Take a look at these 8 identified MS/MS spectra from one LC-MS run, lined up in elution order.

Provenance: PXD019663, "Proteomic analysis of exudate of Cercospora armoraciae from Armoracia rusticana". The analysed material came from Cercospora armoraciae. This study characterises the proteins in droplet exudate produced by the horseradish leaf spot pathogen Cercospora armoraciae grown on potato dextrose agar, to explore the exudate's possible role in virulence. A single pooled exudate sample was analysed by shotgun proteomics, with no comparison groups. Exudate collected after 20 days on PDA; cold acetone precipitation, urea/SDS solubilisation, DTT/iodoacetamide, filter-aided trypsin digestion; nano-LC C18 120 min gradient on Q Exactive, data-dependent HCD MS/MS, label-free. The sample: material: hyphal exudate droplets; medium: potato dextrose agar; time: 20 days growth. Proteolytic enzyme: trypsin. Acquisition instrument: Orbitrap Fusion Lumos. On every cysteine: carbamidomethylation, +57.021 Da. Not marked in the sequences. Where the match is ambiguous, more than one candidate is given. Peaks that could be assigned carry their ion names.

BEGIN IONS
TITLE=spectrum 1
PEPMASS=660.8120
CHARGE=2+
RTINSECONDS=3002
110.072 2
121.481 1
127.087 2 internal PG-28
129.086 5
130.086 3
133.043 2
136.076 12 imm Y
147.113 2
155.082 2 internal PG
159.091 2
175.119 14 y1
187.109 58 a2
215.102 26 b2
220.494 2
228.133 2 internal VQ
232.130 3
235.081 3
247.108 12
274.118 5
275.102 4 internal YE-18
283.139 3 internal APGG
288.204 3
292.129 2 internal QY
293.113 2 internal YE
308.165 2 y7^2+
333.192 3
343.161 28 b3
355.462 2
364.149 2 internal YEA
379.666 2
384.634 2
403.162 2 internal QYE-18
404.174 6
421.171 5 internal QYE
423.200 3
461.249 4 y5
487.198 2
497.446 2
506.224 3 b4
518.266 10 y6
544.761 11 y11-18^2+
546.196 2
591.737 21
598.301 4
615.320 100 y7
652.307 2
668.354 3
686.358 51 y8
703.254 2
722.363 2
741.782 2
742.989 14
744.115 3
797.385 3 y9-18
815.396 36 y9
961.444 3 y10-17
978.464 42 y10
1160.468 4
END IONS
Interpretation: DVQYEAPGGAGTR
Posterior probability: 99%
Precursor mass error: -0.9 ppm | Explained intensity: 77% | Residues the ladder does not order: D1-V2, G9-T12

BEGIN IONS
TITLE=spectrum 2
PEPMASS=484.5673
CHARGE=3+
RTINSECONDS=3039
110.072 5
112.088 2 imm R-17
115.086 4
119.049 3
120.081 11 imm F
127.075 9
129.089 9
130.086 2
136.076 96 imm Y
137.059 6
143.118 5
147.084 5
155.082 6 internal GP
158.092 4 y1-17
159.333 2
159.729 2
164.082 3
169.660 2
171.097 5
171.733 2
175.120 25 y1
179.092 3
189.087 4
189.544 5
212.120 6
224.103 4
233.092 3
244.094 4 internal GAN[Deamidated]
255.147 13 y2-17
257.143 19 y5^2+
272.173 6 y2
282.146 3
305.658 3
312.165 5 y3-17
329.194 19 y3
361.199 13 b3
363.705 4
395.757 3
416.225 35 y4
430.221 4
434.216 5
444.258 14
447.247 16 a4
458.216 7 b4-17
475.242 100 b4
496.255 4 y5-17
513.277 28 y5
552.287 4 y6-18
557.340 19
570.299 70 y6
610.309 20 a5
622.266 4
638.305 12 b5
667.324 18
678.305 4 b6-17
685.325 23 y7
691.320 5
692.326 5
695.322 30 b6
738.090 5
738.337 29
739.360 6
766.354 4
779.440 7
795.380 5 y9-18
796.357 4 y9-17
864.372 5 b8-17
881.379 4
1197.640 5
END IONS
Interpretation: RGFNYGAN[Deamidated]GPSGPR isolated at M+1
Posterior probability: 90%
Explained intensity: 72% | Residues the ladder does not order: R1-F3

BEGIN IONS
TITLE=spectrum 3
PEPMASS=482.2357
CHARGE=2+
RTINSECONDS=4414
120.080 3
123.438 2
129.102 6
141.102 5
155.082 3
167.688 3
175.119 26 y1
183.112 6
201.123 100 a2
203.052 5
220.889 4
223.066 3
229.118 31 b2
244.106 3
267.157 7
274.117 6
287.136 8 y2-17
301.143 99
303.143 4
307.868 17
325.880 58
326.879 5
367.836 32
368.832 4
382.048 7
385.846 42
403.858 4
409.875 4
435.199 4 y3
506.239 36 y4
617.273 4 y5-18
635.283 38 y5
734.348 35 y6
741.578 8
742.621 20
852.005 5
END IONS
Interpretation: DLVEAMER isolated at M+1
Posterior probability: 99%
Explained intensity: 44% | Residues the ladder does not order: D1-L2, M6-E7

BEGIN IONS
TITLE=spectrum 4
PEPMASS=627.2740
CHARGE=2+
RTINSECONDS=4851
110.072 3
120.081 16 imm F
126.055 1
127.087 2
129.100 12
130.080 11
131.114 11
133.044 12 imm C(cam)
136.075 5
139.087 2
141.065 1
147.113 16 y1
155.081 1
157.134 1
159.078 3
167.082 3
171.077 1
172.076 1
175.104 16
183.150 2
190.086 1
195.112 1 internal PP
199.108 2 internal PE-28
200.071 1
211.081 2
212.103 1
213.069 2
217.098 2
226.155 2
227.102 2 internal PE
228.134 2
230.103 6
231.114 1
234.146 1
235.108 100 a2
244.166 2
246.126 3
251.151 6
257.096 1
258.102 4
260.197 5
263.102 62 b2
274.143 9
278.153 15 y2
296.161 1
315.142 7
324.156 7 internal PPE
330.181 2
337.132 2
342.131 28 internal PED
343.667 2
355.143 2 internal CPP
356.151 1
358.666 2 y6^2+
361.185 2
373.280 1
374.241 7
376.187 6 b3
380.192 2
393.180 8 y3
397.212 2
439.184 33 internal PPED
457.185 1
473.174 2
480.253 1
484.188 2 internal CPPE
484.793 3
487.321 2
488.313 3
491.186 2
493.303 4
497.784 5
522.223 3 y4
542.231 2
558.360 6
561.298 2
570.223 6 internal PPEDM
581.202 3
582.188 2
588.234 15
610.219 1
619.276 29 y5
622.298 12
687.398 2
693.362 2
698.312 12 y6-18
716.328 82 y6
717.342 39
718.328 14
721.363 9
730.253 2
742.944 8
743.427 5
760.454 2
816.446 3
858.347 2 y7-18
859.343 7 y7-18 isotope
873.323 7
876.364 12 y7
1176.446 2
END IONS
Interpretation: DFICPPEDMK isolated at M+2
Posterior probability: 99%
Explained intensity: 59% | Residues the ladder does not order: D1-F2

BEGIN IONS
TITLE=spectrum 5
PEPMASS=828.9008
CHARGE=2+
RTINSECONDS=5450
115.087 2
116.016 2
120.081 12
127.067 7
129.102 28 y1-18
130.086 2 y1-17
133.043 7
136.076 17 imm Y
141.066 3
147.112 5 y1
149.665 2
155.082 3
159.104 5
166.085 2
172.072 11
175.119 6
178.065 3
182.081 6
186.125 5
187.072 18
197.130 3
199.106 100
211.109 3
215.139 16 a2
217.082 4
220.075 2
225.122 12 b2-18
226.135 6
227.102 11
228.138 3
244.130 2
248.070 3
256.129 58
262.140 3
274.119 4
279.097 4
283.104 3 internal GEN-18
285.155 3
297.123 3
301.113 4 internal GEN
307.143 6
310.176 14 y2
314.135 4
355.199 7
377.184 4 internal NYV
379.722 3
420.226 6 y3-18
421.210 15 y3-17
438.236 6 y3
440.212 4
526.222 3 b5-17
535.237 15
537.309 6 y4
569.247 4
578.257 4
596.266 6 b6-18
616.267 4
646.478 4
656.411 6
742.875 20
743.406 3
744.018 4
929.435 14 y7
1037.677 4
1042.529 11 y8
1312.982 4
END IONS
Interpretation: ELGENALDNYVQYK isolated at M+1
Posterior probability: 90%
Explained intensity: 30% | Residues the ladder does not order: E1-A6, D8-Y10

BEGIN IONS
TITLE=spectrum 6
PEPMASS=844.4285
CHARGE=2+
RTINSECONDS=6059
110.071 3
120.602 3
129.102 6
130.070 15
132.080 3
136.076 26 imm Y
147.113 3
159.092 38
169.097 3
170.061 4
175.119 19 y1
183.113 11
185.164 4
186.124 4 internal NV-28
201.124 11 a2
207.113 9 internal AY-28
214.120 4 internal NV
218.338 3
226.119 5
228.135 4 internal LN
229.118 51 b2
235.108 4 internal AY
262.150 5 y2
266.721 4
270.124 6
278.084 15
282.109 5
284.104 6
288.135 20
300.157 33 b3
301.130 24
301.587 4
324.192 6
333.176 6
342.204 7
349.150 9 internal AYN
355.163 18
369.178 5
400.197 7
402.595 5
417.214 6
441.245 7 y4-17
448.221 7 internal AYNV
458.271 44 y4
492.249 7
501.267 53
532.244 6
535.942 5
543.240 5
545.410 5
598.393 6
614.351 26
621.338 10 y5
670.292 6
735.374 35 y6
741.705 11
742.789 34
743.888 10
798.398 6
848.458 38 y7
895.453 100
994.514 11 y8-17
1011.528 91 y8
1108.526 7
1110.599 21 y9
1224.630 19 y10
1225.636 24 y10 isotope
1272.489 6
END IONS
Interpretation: LDAYNVYLNYPVSR isolated at M+1
Posterior probability: 99%
Explained intensity: 47% | Residues the ladder does not order: L1-D2, P11-V12

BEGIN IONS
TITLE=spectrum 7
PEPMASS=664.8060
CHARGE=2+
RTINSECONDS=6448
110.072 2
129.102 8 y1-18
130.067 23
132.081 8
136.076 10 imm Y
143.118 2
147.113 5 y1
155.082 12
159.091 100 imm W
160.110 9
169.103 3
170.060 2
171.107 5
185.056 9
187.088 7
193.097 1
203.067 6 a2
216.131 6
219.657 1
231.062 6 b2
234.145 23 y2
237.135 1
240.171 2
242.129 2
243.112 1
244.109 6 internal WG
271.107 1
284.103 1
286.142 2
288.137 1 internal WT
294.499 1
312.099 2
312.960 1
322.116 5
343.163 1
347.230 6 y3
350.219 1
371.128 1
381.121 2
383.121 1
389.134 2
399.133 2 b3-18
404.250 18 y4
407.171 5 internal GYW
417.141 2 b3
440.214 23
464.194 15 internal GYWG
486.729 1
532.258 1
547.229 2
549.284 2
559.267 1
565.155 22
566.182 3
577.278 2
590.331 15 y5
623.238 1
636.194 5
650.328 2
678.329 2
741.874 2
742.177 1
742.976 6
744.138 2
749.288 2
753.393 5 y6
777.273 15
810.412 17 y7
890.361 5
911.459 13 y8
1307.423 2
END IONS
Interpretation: DDWTGYWGISK isolated at M+1
Posterior probability: 90%
Explained intensity: 54% | Residues the ladder does not order: none

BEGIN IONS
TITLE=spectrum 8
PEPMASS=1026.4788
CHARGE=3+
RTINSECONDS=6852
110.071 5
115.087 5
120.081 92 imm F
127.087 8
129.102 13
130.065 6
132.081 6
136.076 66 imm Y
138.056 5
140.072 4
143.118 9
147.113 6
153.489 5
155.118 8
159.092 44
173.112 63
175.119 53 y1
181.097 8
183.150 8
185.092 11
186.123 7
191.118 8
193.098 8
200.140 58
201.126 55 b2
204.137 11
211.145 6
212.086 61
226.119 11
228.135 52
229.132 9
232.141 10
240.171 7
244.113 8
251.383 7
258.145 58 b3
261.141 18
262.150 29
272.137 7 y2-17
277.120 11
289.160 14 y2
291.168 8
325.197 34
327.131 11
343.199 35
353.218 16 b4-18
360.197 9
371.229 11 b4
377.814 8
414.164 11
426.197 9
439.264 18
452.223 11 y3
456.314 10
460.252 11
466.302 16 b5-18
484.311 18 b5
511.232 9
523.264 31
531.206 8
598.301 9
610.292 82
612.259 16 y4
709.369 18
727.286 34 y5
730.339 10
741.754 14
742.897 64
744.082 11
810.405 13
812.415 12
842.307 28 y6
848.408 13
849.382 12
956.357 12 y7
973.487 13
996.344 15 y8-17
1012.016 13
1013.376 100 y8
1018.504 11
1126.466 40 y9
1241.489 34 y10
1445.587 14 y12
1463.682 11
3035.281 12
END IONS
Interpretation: SLGLLFEVQNLNSNTGFDLGNDDCYNR isolated at M+2
Posterior probability: 95%
Explained intensity: 40% | Residues the ladder does not order: S1-L2, F6-T15, G16-F17